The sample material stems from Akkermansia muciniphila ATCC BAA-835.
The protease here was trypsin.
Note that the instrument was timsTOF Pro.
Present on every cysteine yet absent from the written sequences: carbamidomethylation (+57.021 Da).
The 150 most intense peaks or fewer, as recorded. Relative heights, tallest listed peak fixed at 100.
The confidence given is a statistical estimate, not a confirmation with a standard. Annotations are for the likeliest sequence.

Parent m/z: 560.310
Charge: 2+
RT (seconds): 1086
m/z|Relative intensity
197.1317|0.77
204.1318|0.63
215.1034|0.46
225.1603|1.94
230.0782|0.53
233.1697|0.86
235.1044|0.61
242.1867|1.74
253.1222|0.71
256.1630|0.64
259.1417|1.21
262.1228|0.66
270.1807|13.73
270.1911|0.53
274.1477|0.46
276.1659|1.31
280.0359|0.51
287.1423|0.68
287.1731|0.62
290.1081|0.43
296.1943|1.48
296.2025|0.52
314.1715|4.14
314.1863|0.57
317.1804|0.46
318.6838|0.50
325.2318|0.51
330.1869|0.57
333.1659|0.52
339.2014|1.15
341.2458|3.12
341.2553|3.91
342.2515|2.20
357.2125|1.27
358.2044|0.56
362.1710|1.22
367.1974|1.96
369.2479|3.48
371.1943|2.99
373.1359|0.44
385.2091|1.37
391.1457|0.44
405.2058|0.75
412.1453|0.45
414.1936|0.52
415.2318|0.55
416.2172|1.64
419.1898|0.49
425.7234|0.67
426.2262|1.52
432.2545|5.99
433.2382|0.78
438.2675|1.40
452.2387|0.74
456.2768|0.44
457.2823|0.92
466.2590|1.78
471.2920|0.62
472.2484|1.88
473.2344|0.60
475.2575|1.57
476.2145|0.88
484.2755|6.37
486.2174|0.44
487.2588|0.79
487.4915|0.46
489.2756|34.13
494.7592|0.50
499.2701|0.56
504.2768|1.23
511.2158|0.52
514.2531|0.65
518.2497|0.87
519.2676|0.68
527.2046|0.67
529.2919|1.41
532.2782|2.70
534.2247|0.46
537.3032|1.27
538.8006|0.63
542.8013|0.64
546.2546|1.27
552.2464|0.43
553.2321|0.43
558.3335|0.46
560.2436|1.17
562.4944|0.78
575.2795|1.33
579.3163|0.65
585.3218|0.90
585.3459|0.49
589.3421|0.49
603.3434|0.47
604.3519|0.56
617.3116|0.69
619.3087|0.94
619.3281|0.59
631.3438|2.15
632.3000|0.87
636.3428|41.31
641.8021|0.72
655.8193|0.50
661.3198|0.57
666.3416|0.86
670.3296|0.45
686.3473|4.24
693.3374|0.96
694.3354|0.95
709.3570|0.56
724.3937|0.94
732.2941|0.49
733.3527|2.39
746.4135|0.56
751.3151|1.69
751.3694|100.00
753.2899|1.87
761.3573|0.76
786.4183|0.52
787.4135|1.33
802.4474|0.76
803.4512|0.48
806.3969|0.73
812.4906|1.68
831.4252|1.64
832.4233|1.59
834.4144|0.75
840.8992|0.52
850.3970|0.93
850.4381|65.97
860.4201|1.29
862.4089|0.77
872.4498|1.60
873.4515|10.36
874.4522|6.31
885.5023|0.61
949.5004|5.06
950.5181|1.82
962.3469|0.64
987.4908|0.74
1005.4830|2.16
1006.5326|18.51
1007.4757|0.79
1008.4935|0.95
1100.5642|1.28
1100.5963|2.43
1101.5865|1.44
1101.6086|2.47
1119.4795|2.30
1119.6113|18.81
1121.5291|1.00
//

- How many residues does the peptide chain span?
  It contains 11 residues.

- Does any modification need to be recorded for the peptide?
  No, none.

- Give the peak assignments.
  276.17: y_2 +TR
432.25: y_4 +GV
489.28: y_5 +G
636.34: y_6 +F
751.37: y_7 +D
850.44: y_8 +V
425.72: y_8^2
949.50: y_9 +V
475.26: y_9^2
1006.53: y_10 +G
270.18: b_3 +LGV
369.25: b_4 +V
484.28: b_5 +D
631.34: b_6 +F
259.14: y_2-NH3
358.20: y_3-NH3
415.23: y_4-NH3
472.25: y_5-NH3
733.35: y_7-H2O
494.76: y_10-H2O^2
466.26: b_5-H2O
242.19: a_3
341.26: a_4
456.28: a_5
603.34: a_6
1119.61: precursor
215.10: int(VD)
256.16: int(GVV)
314.17: int(VVD)
362.17: int(VDF)
419.19: int(VDFG)

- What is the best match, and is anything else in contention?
  LGVVDFGGVTR, 99%

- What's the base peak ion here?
  That's y_7 at m/z 751.3694, in other words the last 7 residues (DFGGVTR), charge 1+.

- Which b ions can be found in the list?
  b3, b4, b5 and b6.

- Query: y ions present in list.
  y2, y4, y5, y6, y7, y8, y9 and y10.

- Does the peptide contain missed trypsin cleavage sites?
  Zero missed sites.